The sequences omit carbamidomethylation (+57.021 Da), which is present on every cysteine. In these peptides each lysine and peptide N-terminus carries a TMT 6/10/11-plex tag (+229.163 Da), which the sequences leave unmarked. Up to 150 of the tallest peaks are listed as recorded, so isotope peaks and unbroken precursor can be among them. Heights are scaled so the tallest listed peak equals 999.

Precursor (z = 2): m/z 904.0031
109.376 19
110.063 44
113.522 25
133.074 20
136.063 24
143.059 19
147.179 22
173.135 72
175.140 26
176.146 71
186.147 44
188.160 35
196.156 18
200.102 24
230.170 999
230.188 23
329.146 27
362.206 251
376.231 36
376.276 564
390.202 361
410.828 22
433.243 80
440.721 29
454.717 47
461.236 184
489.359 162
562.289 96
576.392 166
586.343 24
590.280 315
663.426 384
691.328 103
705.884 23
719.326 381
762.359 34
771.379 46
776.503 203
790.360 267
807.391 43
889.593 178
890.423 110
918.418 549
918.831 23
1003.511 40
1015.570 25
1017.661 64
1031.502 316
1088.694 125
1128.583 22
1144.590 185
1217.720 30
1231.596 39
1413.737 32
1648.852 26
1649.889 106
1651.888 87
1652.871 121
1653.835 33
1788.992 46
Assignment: CAEEAQLISSLK (near certain)
Molecular formula: C72[13C]8H137N17[15N]2O25S
Precursor mass error: -2.6 ppm
Intensity explained: 83%
Bonds covered: 11 of 11
Measured neutral mass: 1805.992 Da
Stretches of unproven order: none
Labelled peaks: 230.17 = tag ion, 376.28 = y1, 918.42 = b6, 663.43 = y4, 719.33 = b4, 390.20 = b1, 1031.50 = b7, 590.28 = b3, 790.36 = b5, 362.21 = a1, 776.50 = y5, 1144.59 = b8, 461.24 = b2, 889.59 = y6, 576.39 = y3, 489.36 = y2, 1088.69 = y8, 890.42 = a6, 691.33 = a4, 562.29 = a3, 433.24 = a2, 1017.66 = y7, 1003.51 = a7, 1413.74 = b11-H2O, 1217.72 = y9, 329.15 = EAQ internal, 200.10 = AQ internal

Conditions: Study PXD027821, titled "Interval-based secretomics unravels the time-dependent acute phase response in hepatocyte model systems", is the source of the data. This sample is of Homo sapiens origin. The study measures time-resolved protein secretion of the hepatocyte cell lines HepG2 and HepaRG after acute-phase stimulation with IL1b or IL6, using short serum-free collection windows over several days. It also tests ADAM and matrix metalloprotease inhibitors, such as TAPI-0, for their effect on cell surface shedding. Samples were multiplexed with TMT labels. Recorded for this sample: material: secretome (cell culture supernatant). Proteins were cut into peptides with trypsin. MS instrument: Q Exactive.